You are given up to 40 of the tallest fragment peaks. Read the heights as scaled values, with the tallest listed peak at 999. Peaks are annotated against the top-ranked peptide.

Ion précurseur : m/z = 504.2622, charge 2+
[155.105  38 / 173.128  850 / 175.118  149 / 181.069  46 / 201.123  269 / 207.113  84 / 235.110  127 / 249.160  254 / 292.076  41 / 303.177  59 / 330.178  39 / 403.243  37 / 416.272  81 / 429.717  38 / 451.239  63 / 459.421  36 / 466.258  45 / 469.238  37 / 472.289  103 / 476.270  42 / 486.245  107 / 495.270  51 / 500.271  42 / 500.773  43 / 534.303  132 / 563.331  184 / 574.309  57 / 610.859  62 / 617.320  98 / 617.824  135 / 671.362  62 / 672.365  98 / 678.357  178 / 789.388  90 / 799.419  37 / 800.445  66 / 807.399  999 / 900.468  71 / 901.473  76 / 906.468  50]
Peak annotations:
- 173.128: a2
- 175.118: y1
- 201.123: b2
- 303.177: y2
- 563.331: y4
- 678.357: y5
- 789.388: y6-H2O
- 807.399: y6
- 906.468: y7
Matches:
1. TVEDFLQR - 99%
Elemental formula: C44H70N12O15 | Calculated monoisotopic mass: 1006.5084 Da | Precursor error: +1.5 ppm | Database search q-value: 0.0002 | Neutral mass: 1006.510 Da | Order not fixed by the main ion series: F5-L6

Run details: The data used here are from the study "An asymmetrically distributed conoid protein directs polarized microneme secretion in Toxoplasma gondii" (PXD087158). Sample source (organism): Toxoplasma gondii ME49. Conditions of this sample: extract: streptavidin enrichment of biotinylated proteins, in-gel tryptic digest. The digestion used trypsin.